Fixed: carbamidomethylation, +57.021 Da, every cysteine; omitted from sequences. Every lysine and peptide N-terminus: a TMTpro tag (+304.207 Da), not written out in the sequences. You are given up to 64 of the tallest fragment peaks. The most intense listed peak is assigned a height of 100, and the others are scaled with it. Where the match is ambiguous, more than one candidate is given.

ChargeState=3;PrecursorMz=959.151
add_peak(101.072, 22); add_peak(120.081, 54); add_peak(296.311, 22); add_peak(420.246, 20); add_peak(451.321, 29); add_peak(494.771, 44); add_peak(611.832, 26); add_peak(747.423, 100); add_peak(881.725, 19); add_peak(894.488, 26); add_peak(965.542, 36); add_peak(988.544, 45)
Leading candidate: DLVDFASTSQAFGEDPSSHEK, probable, 90%
PTMs: only the fixed ones | Formula: C113[13C]14H193N27[15N]4O44 | Explained intensity: 85% | From protein: Calmin (Clmn, Q8C5W0) | Location: 579-599 | Organism: Mus musculus | Neutral mass: 2874.431 Da | Order not shown by the fragments: L2-D4, S7-D15, P16-E20
Peak labels: 101.072 imm Q; 120.081 imm F; 420.246 b1; 451.321 y1; 494.771 y6++; 747.423 b4; 894.488 b5; 965.542 b6; 988.544 y6

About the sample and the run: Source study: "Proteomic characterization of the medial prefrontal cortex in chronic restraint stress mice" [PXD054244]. organism=Mus musculus. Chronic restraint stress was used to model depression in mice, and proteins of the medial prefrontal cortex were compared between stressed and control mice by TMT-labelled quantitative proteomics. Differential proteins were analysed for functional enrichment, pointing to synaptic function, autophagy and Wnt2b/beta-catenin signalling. Sample conditions: material: medial prefrontal cortex. The proteins underwent trypsin digestion. The data come from Orbitrap Fusion Lumos.